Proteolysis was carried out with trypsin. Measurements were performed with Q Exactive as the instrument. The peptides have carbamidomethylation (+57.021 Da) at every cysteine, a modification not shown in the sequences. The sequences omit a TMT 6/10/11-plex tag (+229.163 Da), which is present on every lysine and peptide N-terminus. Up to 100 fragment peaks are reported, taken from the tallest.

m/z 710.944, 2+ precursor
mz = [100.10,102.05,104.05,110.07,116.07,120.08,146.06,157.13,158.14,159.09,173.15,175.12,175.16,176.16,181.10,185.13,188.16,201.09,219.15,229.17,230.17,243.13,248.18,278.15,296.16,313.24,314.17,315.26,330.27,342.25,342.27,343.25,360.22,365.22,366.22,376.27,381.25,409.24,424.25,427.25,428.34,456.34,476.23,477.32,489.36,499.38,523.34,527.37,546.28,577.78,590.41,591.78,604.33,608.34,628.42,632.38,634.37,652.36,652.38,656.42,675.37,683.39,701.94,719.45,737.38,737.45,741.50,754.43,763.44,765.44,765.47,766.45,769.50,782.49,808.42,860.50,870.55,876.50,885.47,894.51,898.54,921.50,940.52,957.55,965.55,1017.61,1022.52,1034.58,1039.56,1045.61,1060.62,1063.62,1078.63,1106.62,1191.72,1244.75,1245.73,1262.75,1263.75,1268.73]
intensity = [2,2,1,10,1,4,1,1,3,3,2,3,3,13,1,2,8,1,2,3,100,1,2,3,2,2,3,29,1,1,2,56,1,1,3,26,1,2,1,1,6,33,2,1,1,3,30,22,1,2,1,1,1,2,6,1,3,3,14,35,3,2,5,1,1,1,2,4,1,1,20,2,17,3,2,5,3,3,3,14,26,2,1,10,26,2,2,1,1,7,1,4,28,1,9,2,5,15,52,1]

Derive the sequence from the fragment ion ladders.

The precursor ion (m/z 710.944, charge 2+) has a neutral mass of 1419.873 Da.

In the y series, reading runs from the C-terminus and begins at water plus a proton (19.018):
y1 376.27: +357.25 = K(+229.16)
y2 523.34: +147.07 = F
y3 652.38: +129.04 = E
y4 765.47: +113.09 = L/I
y5 894.51: +129.04 = E
y6 965.55: +71.04 = A
y7 1078.63: +113.08 = L/I
Between the last y ion and the whole peptide (MH+): 342.25 = L/I with the terminal +229.16

b ladder (N-terminus first), start = proton (1.007):
b1 343.25: +342.24 = L/I with the terminal +229.16
b2 456.34: +113.09 = L/I
b3 527.37: +71.03 = A
b4 656.42: +129.05 = E
b5 769.50: +113.08 = L/I
b6 898.54: +129.04 = E
b7 1045.61: +147.07 = F
Spacing between the final b ion and MH+ minus water: 357.26 = K(+229.16)

The matching peptide is LLAELEFK; 1419.874 Da is its calculated mass. The masses do not tell L from I, so that choice is not read from the ladders.

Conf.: very high
Assignments: 102.05 [Imm-E]; 120.08 [Imm-F]; 157.13 [internal LA-CO]; 185.13 [internal LA]; 201.09 [internal AE]; 230.17 [tag ion]; 243.13 [internal EL]; 296.16 [internal LAE-H2O]; 314.17 [internal LAE]; 315.26 [a1]; 343.25 [b1]; 376.27 [y1]; 427.25 [internal LAEL]; 428.34 [a2]; 456.34 [b2]; 499.38 [a3]; 523.34 [y2]; 527.37 [b3]; 628.42 [a4]; 634.37 [y3-H2O]; 652.38 [y3]; 656.42 [b4]; 701.94 [prec-H2O^2]; 741.50 [a5]; 765.47 [y4]; 769.50 [b5]; 870.55 [a6]; 876.50 [y5-H2O]; 894.51 [y5]; 898.54 [b6]; 965.55 [y6]; 1017.61 [a7]; 1045.61 [b7]; 1060.62 [y7-H2O]; 1078.63 [y7]